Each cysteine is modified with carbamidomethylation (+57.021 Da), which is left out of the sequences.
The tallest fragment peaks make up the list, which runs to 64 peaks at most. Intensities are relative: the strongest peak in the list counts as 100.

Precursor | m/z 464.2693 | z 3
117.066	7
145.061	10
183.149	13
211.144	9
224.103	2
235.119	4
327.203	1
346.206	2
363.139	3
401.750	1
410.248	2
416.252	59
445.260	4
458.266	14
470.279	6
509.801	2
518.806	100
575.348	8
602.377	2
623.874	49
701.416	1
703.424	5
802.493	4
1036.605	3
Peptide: GSPLPHVTWKLR - 99%
PTMs: none | Chemical formula: C65H103N19O15 | Theoretical neutral mass: 1389.7881 Da | Observed mass: 1389.786 Da
Annotated peaks: y4+ (602.377), y5+ +T (703.424), y6+ +V (802.493), y6++ (401.750), y7++ +H (470.279), y8+ +P (1036.605), y8++ (518.806), y9++ +L (575.348), y10++ +P (623.874), y10+++ (416.252), y11+++ +S (445.260), b2+ +GS (145.061), y8-H2O++ (509.801), b3-H2O+ (224.103), a2+ (117.066), precursor-H2O+++ (458.266), internal PL-CO (183.149), internal PL (211.144), internal PH (235.119)

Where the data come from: Recorded for this sample: run type: standard. Fragmentation technique: HCD. Origin: chemical peptide synthesis.